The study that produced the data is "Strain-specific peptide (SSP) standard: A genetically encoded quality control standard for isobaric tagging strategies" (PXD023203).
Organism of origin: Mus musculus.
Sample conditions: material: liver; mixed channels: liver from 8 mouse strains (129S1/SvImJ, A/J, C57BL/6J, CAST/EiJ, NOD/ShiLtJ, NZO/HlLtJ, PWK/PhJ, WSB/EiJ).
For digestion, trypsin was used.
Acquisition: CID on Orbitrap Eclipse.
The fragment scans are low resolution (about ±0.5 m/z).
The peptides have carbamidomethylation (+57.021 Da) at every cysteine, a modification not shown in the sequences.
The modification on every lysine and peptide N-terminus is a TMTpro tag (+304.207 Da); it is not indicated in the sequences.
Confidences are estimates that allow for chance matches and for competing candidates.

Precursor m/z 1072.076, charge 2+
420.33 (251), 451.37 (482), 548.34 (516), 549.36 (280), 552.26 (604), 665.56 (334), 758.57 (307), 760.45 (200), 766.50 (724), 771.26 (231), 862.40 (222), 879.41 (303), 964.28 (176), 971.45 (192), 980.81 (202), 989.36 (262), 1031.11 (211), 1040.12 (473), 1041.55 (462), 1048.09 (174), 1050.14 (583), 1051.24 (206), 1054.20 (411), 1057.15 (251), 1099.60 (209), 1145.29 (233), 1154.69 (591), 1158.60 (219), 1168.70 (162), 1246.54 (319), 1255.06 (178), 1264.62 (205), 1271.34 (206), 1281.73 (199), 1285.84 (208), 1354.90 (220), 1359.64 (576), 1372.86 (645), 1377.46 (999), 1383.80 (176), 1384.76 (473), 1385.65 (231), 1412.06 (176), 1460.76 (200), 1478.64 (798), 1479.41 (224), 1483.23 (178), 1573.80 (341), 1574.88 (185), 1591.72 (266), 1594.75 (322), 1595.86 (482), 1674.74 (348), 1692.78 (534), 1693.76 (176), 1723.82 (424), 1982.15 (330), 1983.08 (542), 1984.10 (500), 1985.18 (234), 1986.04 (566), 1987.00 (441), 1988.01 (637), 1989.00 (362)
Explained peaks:
  451.37 y1 +K
  552.26 y2 +T
  665.56 y3 +L
  766.50 y4 +T
  879.41 y5 +L
  980.81 y6 +T
  1154.69 y8 +SS
  1285.84 y9 +M
  1372.86 y10 +S
  1723.82 y13 +STY
  420.33 b1 +D
  771.26 b4 +STY
  989.36 b6 +SM
  1264.62 b9 +SST
  1377.46 b10 +L
  1478.64 b11 +T
  1591.72 b12 +L
  1692.78 b13 +T
  971.45 b6-H2O
  1145.29 b8-H2O
  1246.54 b9-H2O
  1359.64 b10-H2O
  1460.76 b11-H2O
  1573.80 b12-H2O
  1674.74 b13-H2O
  862.40 y13++ or y5-NH3
  1574.88 b12-H2O 13C
  1693.76 b13 13C
Proposed sequence: DSTYSMSSTLTLTK (prob. 99%)
Calculated monoisotopic mass: 2142.1375 Da | Share of listed intensity explained: 49% | Observed mass: 2142.137 Da